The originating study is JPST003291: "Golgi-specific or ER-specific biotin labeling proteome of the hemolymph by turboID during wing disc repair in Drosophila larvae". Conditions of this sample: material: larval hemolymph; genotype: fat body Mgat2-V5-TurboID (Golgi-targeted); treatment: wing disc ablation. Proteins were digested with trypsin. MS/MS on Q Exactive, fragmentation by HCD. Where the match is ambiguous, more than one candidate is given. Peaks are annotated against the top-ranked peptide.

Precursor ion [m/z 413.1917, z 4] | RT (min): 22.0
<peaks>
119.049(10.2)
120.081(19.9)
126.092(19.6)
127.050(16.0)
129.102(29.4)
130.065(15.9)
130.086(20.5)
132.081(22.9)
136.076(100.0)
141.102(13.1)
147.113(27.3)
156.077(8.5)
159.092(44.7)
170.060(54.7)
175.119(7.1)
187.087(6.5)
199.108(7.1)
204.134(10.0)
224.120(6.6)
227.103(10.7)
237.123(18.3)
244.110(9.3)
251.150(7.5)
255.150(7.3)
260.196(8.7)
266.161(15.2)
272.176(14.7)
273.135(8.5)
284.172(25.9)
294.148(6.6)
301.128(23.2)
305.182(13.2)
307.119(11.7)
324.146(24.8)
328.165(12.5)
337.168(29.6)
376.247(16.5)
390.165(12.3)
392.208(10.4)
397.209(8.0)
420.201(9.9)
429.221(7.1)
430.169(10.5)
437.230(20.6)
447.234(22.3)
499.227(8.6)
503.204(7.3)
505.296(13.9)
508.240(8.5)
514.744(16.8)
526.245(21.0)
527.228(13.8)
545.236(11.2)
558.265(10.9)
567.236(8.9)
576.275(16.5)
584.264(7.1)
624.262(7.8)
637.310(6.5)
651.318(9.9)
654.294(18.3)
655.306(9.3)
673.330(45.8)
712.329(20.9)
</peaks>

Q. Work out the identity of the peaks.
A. [(147.11, "y1"), (284.17, "y2"), (447.23, "y3"), (224.12, "y3++"), (576.28, "y4"), (673.33, "y5"), (337.17, "y5++"), (324.15, "b2"), (437.23, "b3"), (584.26, "b4"), (129.10, "y1-H2O"), (130.09, "y1-NH3"), (266.16, "y2-H2O"), (429.22, "y3-H2O"), (558.27, "y4-H2O"), (328.17, "y5-H2O++"), (390.17, "YPE internal"), (430.17, "EYH internal"), (527.23, "HLM(+15.99)E internal"), (136.08, "Imm-Y"), (159.09, "Imm-W")]

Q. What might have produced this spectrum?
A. WHLM(+15.99)ETYPEYHK
Posterior probability: 99%
Other candidates: none found

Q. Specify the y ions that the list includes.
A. y1, y2, y3, y4 and y5.

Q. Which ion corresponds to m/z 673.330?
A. The ion at m/z 673.330 is y5, corresponding to the last 5 residues (PEYHK), charge 1+.